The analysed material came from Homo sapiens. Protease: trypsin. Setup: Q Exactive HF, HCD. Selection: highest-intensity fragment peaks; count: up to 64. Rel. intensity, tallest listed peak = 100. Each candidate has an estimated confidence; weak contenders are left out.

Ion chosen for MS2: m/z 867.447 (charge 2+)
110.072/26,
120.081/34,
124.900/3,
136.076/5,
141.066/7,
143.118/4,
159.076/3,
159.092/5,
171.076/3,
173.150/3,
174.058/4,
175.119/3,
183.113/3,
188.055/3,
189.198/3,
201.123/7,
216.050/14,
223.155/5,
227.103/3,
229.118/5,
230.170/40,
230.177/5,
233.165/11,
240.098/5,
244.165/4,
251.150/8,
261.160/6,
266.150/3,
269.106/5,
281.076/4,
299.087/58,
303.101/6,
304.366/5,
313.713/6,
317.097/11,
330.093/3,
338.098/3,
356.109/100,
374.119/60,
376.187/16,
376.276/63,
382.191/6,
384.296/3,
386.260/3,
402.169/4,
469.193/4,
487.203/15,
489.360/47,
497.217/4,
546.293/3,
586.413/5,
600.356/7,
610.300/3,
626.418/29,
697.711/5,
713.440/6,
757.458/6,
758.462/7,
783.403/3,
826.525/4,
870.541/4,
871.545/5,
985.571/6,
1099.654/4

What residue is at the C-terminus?
Lysine [K].

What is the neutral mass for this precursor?
In daltons, 1732.879, from (m/z − 1.00728) × 2.

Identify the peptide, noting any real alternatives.
[+42.0106]-MEVMNLMEQPIK[+229.1629]
Confidence: 95%
Not ruled out: -

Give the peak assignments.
{"b1+": 174.058, "intact tag": 230.170, "b2+": 303.101, "y1+": 376.276, "b3+": 402.169, "y2+": 489.360, "y3+": 586.413}

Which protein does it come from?
Junction plakoglobin (JUP, P14923), residues 1 to 12.